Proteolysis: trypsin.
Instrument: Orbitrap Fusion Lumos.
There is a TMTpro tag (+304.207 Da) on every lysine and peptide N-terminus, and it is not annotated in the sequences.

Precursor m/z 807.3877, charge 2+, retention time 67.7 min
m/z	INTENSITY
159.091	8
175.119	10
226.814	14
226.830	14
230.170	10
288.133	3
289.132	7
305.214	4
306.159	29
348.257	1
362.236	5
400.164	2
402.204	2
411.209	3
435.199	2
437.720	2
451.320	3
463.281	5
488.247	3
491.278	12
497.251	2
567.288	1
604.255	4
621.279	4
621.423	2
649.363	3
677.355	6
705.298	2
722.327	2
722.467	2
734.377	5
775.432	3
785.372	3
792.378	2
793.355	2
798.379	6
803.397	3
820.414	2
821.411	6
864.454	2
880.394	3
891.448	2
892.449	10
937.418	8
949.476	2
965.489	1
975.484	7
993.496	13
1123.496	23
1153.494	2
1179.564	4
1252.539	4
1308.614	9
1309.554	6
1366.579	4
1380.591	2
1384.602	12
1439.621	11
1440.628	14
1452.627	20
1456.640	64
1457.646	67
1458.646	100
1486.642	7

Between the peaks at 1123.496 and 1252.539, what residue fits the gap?
The separation is 129.043, consistent with glutamate (E) at residue mass 129.043.

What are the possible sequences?
GEWGSATWEMR
Confidence in the match: confident
Competing matches: none

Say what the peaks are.
175.119 y1, 306.159 y2, 435.199 y3, 621.279 y4, 722.327 y5, 793.355 y6, 880.394 y7, 937.418 y8, 1123.496 y9, 1252.539 y10, 362.236 b1, 491.278 b2, 677.355 b3, 734.377 b4, 821.411 b5, 892.449 b6, 993.496 b7, 1179.564 b8, 1308.614 b9, 289.132 y2-NH3, 604.255 y4-NH3, 705.298 y5-NH3, 803.397 b5-H2O, 975.484 b7-H2O, 463.281 a2, 649.363 a3, 864.454 a6, 798.379 prec-H2O++, 159.091 W immonium, 305.214 intact tag

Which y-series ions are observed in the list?
y1, y2, y3, y4, y5, y6, y7, y8, y9 and y10.

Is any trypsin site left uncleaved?
The peptide contains none.

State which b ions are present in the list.
b1, b2, b3, b4, b5, b6, b7, b8 and b9.